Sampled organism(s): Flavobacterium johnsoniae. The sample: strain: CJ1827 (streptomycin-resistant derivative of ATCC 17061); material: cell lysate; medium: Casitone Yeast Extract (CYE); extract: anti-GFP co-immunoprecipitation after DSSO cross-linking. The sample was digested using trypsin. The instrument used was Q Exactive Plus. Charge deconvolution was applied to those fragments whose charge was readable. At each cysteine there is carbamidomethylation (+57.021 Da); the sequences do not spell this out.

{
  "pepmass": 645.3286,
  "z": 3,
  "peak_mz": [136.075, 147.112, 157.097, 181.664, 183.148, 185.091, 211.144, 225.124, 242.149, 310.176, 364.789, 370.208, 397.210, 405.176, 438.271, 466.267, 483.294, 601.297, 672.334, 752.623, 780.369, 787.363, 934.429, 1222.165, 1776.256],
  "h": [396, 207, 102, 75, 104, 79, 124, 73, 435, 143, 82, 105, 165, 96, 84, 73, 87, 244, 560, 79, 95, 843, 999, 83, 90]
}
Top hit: GALQLPSYGLFDAGFSYK, probability 99%
Mods: none | Calculated mass: 1932.9622 Da | Precursor mass error: +0.9 ppm | Matched intensity: 88% | Organism: Flavobacterium johnsoniae | Precursor neutral mass: 1932.964 Da
Fragment matches:
- y1, 147.11
- y2, 310.18
- y3, 397.21
- y5, 601.30
- y6, 672.33
- y7, 787.36
- y8, 934.43
- b3, 242.15
- b4, 370.21
- b5, 483.29
- b5-NH3, 466.27
- int. PS-CO, 157.10
- int. LP-CO, 183.15
- int. PS, 185.09
- int. LP, 211.14
- int. PSYG, 405.18
- imm(Y), 136.08